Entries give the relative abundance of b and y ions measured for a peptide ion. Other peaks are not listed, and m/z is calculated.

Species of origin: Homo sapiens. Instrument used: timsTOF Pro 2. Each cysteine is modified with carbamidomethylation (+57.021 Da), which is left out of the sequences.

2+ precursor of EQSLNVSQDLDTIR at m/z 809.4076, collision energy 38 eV
258.108 <25>[b2] 345.140 <38>[b3]
389.251 <14>[y3] 458.225 <28>[b4]
504.278 <23>[y4] 572.267 <10>[b5]
617.362 <10>[y5] 671.336 <55>[b6]
732.389 <58>[y6] 758.368 <16>[b7]
860.447 <32>[y7] 886.427 <13>[b8]
947.479 <100>[y8] 1001.453 <11>[b9]
1046.548 <28>[y9] 1114.537 <12>[b10]
1160.591 <38>[y10] 1229.564 <12>[b11]
1273.675 <12>[y11] 1360.707 <6>[y12]

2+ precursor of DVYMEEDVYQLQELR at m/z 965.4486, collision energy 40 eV
288.203 <29>[y2] 378.166 <40>[b3]
417.246 <28>[y3] 509.206 <32>[b4]
545.304 <44>[y4] 638.249 <46>[b5]
658.388 <79>[y5] 767.292 <45>[b6]
786.447 <47>[y6] 882.319 <62>[b7]
949.510 <100>[y7] 981.387 <25>[b8]
1048.579 <46>[y8] 1144.450 <7>[b9]
1163.605 <28>[y9] 1272.509 <15>[b10]
1292.648 <7>[y10] 1421.691 <19>[y11]
1552.731 <28>[y12]

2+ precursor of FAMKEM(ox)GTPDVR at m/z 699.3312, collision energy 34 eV
274.187 <100>[y2] 587.315 <36>[y5]
607.291 <14>[b5] 644.336 <45>[y6]
754.326 <7>[b6] 791.372 <19>[y7]
811.348 <30>[b7] 920.414 <34>[y8]
1009.448 <24>[b9] 1048.509 <53>[y9]
1124.475 <41>[b10] 1179.550 <28>[y10]

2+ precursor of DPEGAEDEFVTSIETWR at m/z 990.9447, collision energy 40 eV
342.130 <53>[b3] 361.198 <50>[y2]
462.246 <44>[y3] 470.188 <88>[b5]
591.289 <35>[y4] 599.231 <53>[b6]
704.373 <36>[y5] 714.258 <100>[b7]
791.405 <55>[y6] 843.300 <42>[b8]
892.452 <82>[y7] 990.369 <47>[b9]
991.521 <42>[y8] 1089.437 <11>[b10]
1138.589 <50>[y9] 1190.485 <33>[b11]
1267.632 <22>[y10] 1382.659 <38>[y11]
1390.601 <63>[b13] 1511.701 <77>[y12]

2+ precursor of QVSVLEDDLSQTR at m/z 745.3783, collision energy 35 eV
315.166 <46>[b3] 414.235 <45>[b4]
491.257 <41>[y4] 527.319 <38>[b5]
604.341 <60>[y5] 656.361 <24>[b6]
719.368 <50>[y6] 771.388 <28>[b7]
834.395 <83>[y7] 963.438 <100>[y8]
999.499 <29>[b9] 1076.522 <53>[y9]
1175.590 <42>[y10] 1262.622 <19>[y11]

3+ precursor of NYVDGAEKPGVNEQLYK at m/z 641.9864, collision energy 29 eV
278.114 <29>[b2] 310.176 <15>[y2]
377.182 <18>[b3] 492.209 <12>[b4]
620.267 <13>[b6] 652.846 <36>[y11(2+)]
680.361 <27>[y5] 688.364 <23>[y12(2+)]
716.875 <19>[y13(2+)] 749.310 <4>[b7]
774.389 <100>[y14(2+)] 794.404 <8>[y6]
823.923 <53>[y15(2+)] 877.405 <8>[b8]
905.455 <14>[y16(2+)] 1047.547 <11>[y9]

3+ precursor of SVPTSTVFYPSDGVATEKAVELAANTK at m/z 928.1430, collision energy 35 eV
362.203 <51>[y3] 504.278 <55>[y5]
573.288 <37>[b6] 672.356 <40>[b7]
673.370 <7>[y13(2+)] 746.404 <16>[y7]
819.425 <25>[b8] 852.444 <73>[y17(2+)]
900.971 <62>[y18(2+)] 916.510 <32>[y9]
969.478 <33>[b19(2+)] 982.488 <28>[b9]
982.502 <51>[y19(2+)] 1044.605 <32>[y10]
1056.036 <45>[y20(2+)] 1105.571 <100>[y21(2+)]
1156.094 <27>[y22(2+)] 1166.573 <50>[b11]
1175.594 <22>[b23(2+)] 1199.610 <52>[y23(2+)]
1250.134 <17>[y24(2+)] 1298.661 <33>[y25(2+)]